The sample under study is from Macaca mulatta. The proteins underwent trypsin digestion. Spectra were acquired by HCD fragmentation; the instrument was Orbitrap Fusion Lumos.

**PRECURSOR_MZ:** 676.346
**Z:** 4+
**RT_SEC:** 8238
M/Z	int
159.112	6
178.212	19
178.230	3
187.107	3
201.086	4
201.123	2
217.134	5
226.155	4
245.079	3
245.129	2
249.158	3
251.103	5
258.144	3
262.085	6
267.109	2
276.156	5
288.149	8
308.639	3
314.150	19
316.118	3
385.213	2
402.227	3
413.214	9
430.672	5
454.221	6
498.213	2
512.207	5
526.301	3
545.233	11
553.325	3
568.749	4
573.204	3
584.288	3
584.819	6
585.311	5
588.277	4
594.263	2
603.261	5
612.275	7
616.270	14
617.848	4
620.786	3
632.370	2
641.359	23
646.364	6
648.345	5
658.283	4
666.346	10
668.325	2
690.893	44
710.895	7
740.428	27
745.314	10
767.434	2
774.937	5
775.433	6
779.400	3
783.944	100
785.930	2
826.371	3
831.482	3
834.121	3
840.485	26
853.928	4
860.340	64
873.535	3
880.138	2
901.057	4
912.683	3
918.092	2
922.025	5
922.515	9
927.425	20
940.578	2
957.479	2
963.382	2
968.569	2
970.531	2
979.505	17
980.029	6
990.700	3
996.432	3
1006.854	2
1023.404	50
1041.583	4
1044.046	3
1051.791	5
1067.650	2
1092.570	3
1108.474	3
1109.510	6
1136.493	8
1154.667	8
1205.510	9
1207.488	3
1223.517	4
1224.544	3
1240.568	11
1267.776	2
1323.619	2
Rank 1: RMPC[Carbamidomethyl]AEDYLSVVLNRLC[Carbamidomethyl]VLHEK (confidence 99%)
Chemical formula: C116H192N34O34S3
Theoretical neutral mass: 2701.3502 Da
Bond coverage: 14 of 21
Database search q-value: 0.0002
Observed mass: 2701.355 Da
Order not fixed by the main ion series: R1-M2, P3-C4, N14-V18, E21-K22
Interpreted peaks: 276.16 [y2] | 413.21 [y3] | 526.30 [y4] | 584.82 [y9^2+] | 641.36 [y10^2+] | 690.89 [y11^2+] | 740.43 [y12^2+] | 783.94 [y13^2+] | 840.49 [y14^2+] | 922.03 [y15^2+] | 1044.05 [y17^2+] | 288.15 [b2] | 545.23 [b4] | 616.27 [b5] | 308.64 [b5^2+] | 745.31 [b6] | 860.34 [b7] | 430.67 [b7^2+] | 1023.40 [b8] | 512.21 [b8^2+] | 1136.49 [b9] | 568.75 [b9^2+] | 1223.52 [b10] | 258.14 [y2-H2O] | 774.94 [y13-H2O^2+] | 775.43 [y13-NH3^2+] | 831.48 [y14-H2O^2+] | 970.53 [y16-H2O^2+] | 1205.51 [b10-H2O] | 603.26 [b10-H2O^2+] | 588.28 [a5] | 159.11 [SV-CO internal] | 187.11 [SV internal] | 201.09 [AE internal] | 201.12 [LS internal] | 245.08 [ED internal] | 267.11 [HE internal]